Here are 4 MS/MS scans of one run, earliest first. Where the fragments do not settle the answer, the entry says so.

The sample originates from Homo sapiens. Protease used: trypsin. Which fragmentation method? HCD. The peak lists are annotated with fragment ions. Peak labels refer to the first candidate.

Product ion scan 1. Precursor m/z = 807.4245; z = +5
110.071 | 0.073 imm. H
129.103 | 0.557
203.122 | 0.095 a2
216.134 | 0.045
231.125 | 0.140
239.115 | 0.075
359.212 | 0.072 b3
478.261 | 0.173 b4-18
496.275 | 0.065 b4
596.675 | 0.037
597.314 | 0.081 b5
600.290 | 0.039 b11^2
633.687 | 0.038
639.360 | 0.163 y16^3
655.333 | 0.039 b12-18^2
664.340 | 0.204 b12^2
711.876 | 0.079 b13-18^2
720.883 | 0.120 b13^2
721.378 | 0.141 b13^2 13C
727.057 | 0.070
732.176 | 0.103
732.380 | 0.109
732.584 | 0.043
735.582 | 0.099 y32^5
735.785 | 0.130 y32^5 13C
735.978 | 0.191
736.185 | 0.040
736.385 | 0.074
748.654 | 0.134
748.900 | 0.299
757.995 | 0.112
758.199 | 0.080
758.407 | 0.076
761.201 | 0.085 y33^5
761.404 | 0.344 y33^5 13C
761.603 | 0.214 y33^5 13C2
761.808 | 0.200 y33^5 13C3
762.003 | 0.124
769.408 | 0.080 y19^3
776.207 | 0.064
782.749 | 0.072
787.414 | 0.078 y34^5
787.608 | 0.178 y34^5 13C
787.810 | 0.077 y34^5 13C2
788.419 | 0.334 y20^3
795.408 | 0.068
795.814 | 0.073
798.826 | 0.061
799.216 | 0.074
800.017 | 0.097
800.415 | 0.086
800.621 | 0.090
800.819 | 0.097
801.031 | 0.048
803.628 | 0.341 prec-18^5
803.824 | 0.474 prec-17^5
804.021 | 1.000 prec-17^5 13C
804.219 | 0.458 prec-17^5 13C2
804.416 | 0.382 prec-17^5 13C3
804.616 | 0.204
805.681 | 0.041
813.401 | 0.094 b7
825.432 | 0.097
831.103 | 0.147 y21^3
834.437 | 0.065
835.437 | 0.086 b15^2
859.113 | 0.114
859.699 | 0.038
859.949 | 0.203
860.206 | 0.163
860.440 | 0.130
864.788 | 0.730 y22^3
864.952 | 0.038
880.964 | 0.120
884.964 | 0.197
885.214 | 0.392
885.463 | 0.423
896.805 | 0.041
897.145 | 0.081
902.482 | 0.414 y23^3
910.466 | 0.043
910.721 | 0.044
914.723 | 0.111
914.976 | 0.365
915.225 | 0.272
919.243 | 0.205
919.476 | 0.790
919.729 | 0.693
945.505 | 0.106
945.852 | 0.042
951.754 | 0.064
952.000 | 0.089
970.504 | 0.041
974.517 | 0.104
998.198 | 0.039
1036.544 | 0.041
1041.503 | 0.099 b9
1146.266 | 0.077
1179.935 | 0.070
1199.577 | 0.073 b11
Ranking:
* VMKHTTDLDASKITQGQFDEHYVLSSRVRTGRSIR at M+1 (0.85)
* VMKHTTDLDASKITQGQ[+0.9840]FDEHYVLSSRVRTGRSIR (0.05)
Elemental formula: C172H283N55O55S | Share of listed intensity explained: 46%

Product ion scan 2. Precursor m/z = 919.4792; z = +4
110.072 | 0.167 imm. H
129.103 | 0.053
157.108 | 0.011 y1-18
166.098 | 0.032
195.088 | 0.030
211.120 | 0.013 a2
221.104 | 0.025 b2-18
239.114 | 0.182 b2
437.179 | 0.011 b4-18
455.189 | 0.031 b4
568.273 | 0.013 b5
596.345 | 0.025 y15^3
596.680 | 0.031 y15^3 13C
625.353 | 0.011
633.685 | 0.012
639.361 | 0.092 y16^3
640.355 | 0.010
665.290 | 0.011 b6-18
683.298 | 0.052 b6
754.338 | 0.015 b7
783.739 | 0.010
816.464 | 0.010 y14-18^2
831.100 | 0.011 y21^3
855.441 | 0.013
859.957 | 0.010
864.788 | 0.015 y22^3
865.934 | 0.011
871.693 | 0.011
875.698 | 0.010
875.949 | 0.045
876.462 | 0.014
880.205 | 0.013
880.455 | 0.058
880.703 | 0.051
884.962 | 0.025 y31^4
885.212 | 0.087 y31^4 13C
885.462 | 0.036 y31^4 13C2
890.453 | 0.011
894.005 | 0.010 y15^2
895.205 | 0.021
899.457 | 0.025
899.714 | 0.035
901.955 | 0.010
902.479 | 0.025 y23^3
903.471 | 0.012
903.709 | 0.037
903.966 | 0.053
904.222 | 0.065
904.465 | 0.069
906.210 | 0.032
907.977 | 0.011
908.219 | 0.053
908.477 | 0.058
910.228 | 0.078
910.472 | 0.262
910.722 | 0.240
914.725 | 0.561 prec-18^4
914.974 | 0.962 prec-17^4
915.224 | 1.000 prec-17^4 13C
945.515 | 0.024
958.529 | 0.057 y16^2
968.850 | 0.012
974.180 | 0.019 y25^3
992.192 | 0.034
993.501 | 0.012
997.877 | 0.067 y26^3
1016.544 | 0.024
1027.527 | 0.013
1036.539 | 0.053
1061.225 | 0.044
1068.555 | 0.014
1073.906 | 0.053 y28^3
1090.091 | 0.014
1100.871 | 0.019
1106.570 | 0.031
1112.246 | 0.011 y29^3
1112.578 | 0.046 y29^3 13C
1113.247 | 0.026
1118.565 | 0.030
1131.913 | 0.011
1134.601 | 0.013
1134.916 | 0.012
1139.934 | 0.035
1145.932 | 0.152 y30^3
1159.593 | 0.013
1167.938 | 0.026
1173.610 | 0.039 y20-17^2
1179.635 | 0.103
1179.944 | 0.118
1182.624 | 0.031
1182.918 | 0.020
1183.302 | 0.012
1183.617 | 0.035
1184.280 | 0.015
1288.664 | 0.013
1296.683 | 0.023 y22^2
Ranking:
* HTTDLDASKITQGQFDEHYVLSSRVRTGRSIR at M+1 (0.90)
Elemental formula: C156H253N51O52 | Share of listed intensity explained: 63%

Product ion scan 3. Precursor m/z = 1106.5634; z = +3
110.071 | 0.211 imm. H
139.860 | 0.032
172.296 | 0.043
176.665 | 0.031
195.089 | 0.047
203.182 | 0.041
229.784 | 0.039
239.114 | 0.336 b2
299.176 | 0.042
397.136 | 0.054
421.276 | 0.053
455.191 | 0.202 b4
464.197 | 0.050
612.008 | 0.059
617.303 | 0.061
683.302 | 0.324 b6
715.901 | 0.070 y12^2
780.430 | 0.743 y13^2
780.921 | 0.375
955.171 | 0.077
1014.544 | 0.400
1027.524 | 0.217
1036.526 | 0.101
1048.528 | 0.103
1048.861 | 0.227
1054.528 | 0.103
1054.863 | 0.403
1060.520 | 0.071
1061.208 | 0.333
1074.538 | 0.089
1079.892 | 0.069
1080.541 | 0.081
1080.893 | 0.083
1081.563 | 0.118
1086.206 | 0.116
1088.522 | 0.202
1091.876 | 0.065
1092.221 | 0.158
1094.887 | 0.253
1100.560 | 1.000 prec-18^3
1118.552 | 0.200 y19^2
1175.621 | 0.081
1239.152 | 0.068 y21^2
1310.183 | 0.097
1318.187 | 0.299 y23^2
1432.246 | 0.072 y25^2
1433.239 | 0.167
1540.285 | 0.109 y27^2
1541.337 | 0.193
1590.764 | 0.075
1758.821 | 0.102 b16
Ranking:
* HTTDLDASKITQGQFDEHYVLSSRVRTGR (0.90)
Elemental formula: C141H225N45O48 | Precursor mass error: +4.1 ppm | Share of listed intensity explained: 44%

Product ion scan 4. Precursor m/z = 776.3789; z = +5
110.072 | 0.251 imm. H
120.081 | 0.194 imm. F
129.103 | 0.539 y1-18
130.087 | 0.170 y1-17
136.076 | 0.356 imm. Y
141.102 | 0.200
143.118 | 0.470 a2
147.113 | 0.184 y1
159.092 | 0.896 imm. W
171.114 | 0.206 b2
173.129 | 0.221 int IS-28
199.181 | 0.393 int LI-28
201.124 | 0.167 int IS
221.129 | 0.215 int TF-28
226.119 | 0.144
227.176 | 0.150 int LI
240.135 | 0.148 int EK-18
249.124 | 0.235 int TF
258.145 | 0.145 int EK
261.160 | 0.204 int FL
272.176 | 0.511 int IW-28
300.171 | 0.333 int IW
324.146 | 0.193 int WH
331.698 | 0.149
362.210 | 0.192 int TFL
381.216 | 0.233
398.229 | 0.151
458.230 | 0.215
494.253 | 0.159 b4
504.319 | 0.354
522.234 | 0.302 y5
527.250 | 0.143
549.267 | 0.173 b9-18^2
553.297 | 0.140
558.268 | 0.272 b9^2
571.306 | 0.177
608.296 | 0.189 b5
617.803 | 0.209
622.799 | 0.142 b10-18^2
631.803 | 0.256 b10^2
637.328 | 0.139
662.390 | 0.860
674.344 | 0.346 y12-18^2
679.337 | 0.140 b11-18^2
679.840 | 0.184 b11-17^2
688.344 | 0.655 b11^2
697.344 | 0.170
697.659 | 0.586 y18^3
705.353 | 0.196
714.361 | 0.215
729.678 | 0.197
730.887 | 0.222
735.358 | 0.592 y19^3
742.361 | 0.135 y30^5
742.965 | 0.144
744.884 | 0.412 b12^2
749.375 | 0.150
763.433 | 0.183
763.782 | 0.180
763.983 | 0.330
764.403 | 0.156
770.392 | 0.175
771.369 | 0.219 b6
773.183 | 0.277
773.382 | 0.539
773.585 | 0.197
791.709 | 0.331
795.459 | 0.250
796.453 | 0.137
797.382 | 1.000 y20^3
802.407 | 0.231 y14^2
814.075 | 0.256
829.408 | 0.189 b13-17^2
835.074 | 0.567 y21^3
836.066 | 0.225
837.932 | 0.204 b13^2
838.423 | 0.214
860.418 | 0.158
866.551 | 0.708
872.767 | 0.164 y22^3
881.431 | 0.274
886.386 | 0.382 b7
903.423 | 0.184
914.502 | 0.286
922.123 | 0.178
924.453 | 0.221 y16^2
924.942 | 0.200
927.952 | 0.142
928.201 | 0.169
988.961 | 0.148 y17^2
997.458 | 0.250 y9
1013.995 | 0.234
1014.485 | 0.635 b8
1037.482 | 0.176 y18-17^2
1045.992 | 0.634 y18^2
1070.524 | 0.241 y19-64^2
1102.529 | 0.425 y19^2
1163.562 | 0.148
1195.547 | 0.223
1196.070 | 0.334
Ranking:
* GIWHNYDKTFLIWINEEDHTRVISMEKGGNM[+15.9949]K (0.75)
* GIWHNYDKTFLIWINEEDHTRVISM[+15.9949]EKGGNMK (0.15)
The doubt is over which residue is modified.